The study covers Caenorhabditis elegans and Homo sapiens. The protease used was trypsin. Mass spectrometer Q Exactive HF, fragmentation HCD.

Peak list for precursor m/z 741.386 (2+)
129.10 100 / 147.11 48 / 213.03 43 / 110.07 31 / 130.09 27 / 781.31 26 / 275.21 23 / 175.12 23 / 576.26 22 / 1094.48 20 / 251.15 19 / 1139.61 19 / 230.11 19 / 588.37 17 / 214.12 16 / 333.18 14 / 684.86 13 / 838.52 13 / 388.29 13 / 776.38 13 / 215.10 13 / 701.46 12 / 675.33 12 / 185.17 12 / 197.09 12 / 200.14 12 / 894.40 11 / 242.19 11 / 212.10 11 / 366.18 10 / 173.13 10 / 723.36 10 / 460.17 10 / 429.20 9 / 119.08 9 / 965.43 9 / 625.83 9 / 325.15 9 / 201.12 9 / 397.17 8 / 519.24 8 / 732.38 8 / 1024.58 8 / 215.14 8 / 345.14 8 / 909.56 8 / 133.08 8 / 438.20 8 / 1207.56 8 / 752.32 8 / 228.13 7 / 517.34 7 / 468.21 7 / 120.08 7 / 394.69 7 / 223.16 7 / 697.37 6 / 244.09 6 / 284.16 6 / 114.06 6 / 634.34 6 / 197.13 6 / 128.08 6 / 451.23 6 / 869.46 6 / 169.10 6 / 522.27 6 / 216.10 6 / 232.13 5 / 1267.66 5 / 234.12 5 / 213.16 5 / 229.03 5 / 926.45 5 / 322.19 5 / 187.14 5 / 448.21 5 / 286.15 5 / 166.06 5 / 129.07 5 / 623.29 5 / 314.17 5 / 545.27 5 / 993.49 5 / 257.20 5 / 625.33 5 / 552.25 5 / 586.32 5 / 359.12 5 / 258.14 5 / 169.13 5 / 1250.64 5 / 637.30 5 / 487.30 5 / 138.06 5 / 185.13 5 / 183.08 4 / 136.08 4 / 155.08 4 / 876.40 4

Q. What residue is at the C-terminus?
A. Lysine [K].

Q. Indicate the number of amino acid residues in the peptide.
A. The peptide is 13 residues long.

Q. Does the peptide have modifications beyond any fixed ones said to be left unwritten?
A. Yes, record acetylation on the N-terminus.

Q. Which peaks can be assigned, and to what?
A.
y1	147.11
y2	275.21
y3	388.29
y4	517.34
y5	588.37
y6	701.46
y7	838.52
y8	909.56
y9	1024.58
y10	1139.61
y11	1267.66
y11 2+	634.34
y12 2+	684.86
b1	114.06
b2	215.10
b7	781.31
b8	894.40
b9	965.43
b10	1094.48
b11	1207.56
y1-H2O	129.10
y1-NH3	130.09
y2-H2O	257.20
y11-NH3	1250.64
y11-H2O 2+	625.33
y11-NH3 2+	625.83
b2-H2O	197.09
b3-H2O	325.15
p-H2O 2+	732.38
internal LAE	314.17
internal AHL	322.19
internal TQD	345.14
internal QDD	359.12
internal HLAE	451.23
internal TQDD	460.17
imm H	110.07

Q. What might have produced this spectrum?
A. [+42.0106]-ATQDDAHLAELKK
Certainty: 0.99
Other candidates: -

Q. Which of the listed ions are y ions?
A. y1, y2, y3, y4, y5, y6, y7, y8, y9, y10, y11 and y12.

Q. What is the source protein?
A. Small ribosomal subunit protein uS19 (rps-15, Q9XVP0, Caenorhabditis elegans), residues 2 to 14.